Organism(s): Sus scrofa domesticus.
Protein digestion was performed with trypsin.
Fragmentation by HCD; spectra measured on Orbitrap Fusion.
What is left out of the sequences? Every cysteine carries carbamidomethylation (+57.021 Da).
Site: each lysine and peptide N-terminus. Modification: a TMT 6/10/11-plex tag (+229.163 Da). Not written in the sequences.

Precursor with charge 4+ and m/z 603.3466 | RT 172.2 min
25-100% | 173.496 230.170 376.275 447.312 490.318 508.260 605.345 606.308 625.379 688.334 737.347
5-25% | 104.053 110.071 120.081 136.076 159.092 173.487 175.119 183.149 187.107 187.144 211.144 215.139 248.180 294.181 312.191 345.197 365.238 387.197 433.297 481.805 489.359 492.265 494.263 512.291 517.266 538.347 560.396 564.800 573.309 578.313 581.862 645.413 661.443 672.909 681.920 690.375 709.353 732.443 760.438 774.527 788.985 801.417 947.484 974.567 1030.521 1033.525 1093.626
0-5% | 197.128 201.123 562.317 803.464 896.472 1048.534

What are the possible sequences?
#1 DFNMPLTISSLKDGGK, 99%

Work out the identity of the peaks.
376.28 [y1], 433.30 [y2], 490.32 [y3], 605.35 [y4], 481.81 [y5 2+], 538.35 [y6 2+], 581.86 [y7 2+], 625.38 [y8 2+], 681.92 [y9 2+], 732.44 [y10 2+], 788.99 [y11 2+], 345.20 [b1], 492.27 [b2], 606.31 [b3], 737.35 [b4], 947.48 [b6], 1048.53 [b7], 672.91 [y9-H2O 2+], 1030.52 [b7-H2O], 578.31 [a3], 709.35 [a4], 183.15 [internal-PL-CO], 187.14 [internal-LT-CO], 197.13 [internal-LT-H2O], 201.12 [internal-IS], 211.14 [internal-PL], 215.14 [internal-LT], 294.18 [internal-PLT-H2O], 312.19 [internal-PLT], 645.41 [internal-SSLK], 104.05 [Imm-M], 120.08 [Imm-F], 230.17 [cleaved tag]

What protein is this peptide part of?
PDZ and LIM domain 5 (PDLIM5, A0A8D1KNL1), residues 23 to 38.